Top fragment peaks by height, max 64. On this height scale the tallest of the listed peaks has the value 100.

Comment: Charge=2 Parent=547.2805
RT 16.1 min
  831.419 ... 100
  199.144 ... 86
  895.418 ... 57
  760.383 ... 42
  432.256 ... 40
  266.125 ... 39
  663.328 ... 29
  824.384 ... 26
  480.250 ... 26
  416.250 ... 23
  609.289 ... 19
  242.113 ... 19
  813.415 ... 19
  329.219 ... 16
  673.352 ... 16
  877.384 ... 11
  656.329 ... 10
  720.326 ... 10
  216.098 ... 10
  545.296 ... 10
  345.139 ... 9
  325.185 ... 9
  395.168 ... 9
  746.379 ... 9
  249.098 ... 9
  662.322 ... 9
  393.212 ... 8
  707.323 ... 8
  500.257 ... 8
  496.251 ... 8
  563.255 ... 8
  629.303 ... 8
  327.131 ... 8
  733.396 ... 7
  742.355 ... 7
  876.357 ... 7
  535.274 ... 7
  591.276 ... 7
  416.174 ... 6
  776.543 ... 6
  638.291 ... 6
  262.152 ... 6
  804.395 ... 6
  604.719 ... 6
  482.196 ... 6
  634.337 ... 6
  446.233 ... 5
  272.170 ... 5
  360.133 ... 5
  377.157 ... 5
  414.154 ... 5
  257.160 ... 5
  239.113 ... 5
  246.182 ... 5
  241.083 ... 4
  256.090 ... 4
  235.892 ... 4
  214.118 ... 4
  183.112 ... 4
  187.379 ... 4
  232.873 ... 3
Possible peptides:
- VVASQESM[Oxidation]VK, 99%
Mods: oxidation on M8 | Elemental formula: C45H80N12O17S | Monoisotopic mass: 1092.5485 Da | Precursor error: -1.9 ppm | From protein: Uncharacterized protein (LMXM_32_2440, E9B483) | Protein positions: 213-222 | Organism: Leishmania mexicana | Measured neutral mass: 1092.546 Da
Peak annotations: {"199.144": "b2", "246.182": "y2", "327.131": "internal SQE-18", "329.219": "y3-64", "345.139": "internal SQE", "393.212": "y3", "416.174": "internal ASQE", "416.250": "y4-64", "480.250": "y4", "545.296": "y5-64", "591.276": "y5-18", "609.289": "y5", "673.352": "y6-64", "720.326": "y6-17", "760.383": "y7-64", "824.384": "y7", "831.419": "y8-64", "895.418": "y8"}

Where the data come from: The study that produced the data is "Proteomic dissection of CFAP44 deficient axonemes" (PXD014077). The sample analysed here came from Leishmania mexicana MHOM/GT/2001/U1103. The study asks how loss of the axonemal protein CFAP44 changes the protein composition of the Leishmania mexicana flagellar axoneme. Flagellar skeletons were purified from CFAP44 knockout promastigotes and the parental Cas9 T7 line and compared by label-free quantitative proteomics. Proteins were cut into peptides with trypsin. Instrument = Q Exactive; fragmentation = HCD.